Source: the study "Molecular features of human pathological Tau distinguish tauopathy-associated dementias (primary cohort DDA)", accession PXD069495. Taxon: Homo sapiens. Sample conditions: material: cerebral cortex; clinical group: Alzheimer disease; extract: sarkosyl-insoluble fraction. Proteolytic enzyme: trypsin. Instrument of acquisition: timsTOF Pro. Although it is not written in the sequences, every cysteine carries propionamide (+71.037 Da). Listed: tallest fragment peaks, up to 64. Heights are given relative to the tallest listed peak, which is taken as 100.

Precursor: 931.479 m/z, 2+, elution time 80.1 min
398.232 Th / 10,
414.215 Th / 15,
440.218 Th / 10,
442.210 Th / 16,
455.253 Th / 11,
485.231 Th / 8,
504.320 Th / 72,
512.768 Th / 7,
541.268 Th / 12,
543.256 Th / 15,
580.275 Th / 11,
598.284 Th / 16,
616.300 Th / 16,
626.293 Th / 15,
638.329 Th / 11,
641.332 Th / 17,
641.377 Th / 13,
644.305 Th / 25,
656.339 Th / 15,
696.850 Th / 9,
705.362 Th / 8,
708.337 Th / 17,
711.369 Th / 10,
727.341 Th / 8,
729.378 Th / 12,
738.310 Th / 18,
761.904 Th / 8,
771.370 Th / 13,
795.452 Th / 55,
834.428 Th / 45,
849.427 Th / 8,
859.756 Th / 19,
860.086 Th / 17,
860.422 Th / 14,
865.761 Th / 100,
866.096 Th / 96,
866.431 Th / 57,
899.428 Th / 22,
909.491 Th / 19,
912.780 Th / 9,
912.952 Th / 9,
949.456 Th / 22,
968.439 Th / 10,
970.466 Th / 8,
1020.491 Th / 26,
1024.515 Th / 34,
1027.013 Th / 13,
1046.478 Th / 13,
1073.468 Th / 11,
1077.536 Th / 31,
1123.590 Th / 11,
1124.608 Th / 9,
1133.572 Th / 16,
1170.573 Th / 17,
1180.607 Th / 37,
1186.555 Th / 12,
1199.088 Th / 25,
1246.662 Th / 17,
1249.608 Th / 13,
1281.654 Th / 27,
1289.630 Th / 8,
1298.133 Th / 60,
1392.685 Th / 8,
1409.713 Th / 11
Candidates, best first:
- EQATSVLLADPCFQLR (90%)
Calculated mass: 1860.9404 Da
From protein: E3 ubiquitin-protein ligase RNF123 (RNF123, Q5XPI4)
Taxon: Homo sapiens
Residues the ladder does not order: E1-V6, P11-R16
Peak annotations:
598.284 → b6-H2O+
616.300 → b6+
711.369 → b7-H2O+
729.378 → b7+
834.428 → y6+
949.456 → y7+
1020.491 → y8+
1133.572 → y9+
1246.662 → y10+